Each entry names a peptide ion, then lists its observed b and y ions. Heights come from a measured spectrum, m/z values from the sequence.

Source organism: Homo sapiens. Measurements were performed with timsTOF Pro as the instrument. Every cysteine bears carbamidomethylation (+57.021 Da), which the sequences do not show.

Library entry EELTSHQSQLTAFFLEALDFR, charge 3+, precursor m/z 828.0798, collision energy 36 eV
322.187 35 y2
432.235 60 y7(2+)
437.214 61 y3
505.769 53 y8(2+)
520.736 48 b9(2+)
550.298 17 y4
577.278 11 b10(2+)
579.303 100 y9(2+)
621.336 78 y5
627.802 77 b11(2+)
663.320 47 b12(2+)
665.346 36 y11(2+)
697.315 69 b6
736.854 55 b13(2+)
750.378 57 y6
810.389 5 b14(2+)
863.462 71 y7
866.931 27 b15(2+)
1010.531 50 y8
1040.464 34 b9
1112.573 63 y19(2+)
1153.548 33 b10
1157.599 56 y9
1228.636 24 y10
1254.596 34 b11
1325.633 23 b12

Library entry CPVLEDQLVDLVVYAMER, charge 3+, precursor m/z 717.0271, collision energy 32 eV
357.159 98 b3
435.202 100 y3
506.239 91 y4
599.286 65 b5
669.302 67 y5
768.371 39 y6
842.371 57 b7
867.439 41 y7
955.455 30 b8
980.523 51 y8
1054.524 32 b9
1095.550 50 y9
1169.551 39 b10

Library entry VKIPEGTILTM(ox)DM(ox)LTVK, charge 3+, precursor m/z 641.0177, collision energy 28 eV
347.229 38 y3
363.213 100 b7(2+)
435.209 57 y7(2+)
460.313 36 y4
476.297 37 b9(2+)
485.733 31 y8(2+)
526.821 39 b10(2+)
542.275 29 y9(2+)
567.350 47 b5
600.339 50 b11(2+)
607.348 33 y5
657.852 30 b12(2+)
722.375 41 y6
725.419 41 b7
731.370 34 b13(2+)
790.899 49 y14(2+)
838.436 28 b15(2+)
838.503 45 b8
847.441 45 y15(2+)
869.411 52 y7
951.587 17 b9
970.458 33 y8

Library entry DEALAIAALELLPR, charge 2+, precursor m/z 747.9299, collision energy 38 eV
245.077 68 b2
272.172 82 y2
316.114 83 b3
385.256 15 y3
429.198 54 b4
498.340 18 y4
500.235 79 b5
613.319 81 b6
627.382 43 y5
684.356 55 b7
740.466 63 y6
755.393 20 b8
811.504 100 y7
868.477 47 b9
882.541 32 y8
995.625 79 y9
997.520 24 b10
1066.662 31 y10
1110.604 12 b11
1179.746 26 y11
1250.783 8 y12